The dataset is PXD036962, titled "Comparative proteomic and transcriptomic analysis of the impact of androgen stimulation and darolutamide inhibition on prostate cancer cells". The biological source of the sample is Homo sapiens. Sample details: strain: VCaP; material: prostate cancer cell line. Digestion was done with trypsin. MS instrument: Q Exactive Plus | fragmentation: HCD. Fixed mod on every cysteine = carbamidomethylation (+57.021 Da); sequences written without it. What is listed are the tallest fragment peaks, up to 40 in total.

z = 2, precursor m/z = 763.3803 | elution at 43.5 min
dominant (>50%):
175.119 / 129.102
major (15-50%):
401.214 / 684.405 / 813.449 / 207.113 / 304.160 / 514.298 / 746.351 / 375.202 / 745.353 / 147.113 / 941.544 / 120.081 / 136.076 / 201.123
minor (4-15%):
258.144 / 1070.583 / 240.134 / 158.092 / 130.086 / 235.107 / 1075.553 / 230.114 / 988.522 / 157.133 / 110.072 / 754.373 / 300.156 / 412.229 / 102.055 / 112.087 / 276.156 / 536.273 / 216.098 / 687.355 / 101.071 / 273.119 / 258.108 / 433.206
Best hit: [Gln->pyro-Glu]-QDTQEKEGILPER [0.99]
Error: +2.7 ppm; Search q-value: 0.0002; Neutral mass: 1524.746 Da
Peak assignments: imm Q at 101.071 | imm E at 102.055 | imm R-NH3 at 112.087 | y1-NH3 at 158.092 | y1 at 175.119 | internal TQ at 230.114 | internal EK-H2O at 240.134 | internal QE at 258.108 | internal EK at 258.144 | internal EGI at 300.156 | y2 at 304.160 | y3 at 401.214 | y4 at 514.298 | y6 at 684.405 | precursor-H2O^2+ at 754.373 | y7 at 813.449 | y8 at 941.544 | y9 at 1070.583